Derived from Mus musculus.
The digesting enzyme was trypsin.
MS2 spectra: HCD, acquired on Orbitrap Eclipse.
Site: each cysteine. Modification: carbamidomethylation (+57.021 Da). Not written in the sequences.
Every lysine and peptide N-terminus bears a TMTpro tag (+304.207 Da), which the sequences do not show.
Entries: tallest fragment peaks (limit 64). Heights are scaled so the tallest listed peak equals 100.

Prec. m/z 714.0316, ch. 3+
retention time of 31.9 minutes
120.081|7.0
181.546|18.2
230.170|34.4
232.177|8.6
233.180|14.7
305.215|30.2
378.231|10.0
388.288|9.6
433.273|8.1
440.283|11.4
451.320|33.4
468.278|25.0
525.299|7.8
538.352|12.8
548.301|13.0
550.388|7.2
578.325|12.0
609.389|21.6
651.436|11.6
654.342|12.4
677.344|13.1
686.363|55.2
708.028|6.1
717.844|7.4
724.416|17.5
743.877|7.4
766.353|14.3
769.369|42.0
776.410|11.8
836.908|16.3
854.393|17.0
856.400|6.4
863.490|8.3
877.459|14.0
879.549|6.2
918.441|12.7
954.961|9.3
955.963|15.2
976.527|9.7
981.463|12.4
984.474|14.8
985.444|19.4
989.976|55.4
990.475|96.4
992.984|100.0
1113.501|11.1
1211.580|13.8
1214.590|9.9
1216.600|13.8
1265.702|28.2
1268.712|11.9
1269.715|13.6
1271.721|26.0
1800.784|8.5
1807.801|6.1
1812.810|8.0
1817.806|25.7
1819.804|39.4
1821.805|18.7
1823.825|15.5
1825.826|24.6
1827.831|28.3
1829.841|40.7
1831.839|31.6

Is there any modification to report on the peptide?
No reportable modification.

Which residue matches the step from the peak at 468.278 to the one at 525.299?
That is a gap of 57.021, so it matches glycine (G) (residue mass 57.021).

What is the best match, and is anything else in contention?
  YGEDSEQFRDASK (confidence 99%)

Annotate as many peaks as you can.
120.08 immonium F; 305.22 whole tag; 440.28 a1; 451.32 y1; 468.28 b1; 525.30 b2; 538.35 y2; 578.33 y7++; 609.39 y3; 654.34 b3; 686.36 y9++; 708.03 prec-H2O+++; 724.42 y4; 743.88 y10++; 766.35 b10++; 769.37 b4; 836.91 y12++; 856.40 b5; 863.49 y5-NH3; 985.44 b6; 1113.50 b7

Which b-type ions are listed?
b1, b2, b3, b4, b5, b6, b7 and b10.

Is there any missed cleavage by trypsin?
1 missed, following R9.

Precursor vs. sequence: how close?
The mass error is 0.0 ppm, as the calculated m/z is 714.0316.